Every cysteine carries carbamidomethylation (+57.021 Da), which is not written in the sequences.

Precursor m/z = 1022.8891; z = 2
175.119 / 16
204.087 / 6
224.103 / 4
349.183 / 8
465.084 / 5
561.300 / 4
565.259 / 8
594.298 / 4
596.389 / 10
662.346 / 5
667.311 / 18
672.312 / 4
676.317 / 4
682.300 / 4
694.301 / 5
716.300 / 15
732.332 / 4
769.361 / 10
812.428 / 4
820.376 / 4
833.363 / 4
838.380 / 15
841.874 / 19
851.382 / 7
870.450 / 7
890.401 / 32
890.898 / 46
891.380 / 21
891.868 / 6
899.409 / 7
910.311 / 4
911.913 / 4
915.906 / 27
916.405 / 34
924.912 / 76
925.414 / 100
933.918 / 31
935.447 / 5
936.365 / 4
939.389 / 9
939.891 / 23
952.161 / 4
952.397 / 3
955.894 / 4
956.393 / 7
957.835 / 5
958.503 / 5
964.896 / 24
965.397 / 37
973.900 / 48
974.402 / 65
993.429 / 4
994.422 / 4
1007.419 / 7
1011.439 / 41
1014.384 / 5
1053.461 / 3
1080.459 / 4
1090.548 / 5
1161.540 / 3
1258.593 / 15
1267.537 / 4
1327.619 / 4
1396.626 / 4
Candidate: S[Phospho]PGYEPRS[Phospho]PGYESESSR, 99%
Formula: C79H119N23O37P2; Monoisotopic mass: 2043.7612 Da; Precursor mass error: +1.2 ppm; Explained intensity: 39%; Cleavages seen: 7 of 16; Neutral mass: 2043.764 Da; Order not shown by the fragments: P2-E5, P6-S8, P9-Y11, S13-E14
What each peak is:
| m/z | ion |
|---|---|
| 175.119 | y_1 |
| 224.103 | b_3-H3PO4 |
| 349.183 | y_3 |
| 565.259 | y_5 |
| 667.311 | y_12-H3PO4(2+) |
| 694.301 | y_6 |
| 716.300 | y_12(2+) |
| 769.361 | b_7-H3PO4 |
| 841.874 | y_15-H3PO4(2+) |
| 890.401 | y_16-H3PO4(2+) |
| 890.898 | y_16-H3PO4(2+) M+1 |
| 936.365 | b_8-H3PO4 |
| 939.389 | y_16(2+) |
| 973.900 | prec-H3PO4(2+) |
| 974.402 | prec-H3PO4(2+) M+1 |
| 993.429 | y_9-H2O |
| 994.422 | y_9-NH3 |
| 1011.439 | y_9 |
| 1014.384 | prec-NH3(2+) |
| 1080.459 | y_10-H3PO4 |

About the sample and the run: The study's record names Saccharomyces cerevisiae and Homo sapiens. Instrument used: Orbitrap Fusion Lumos.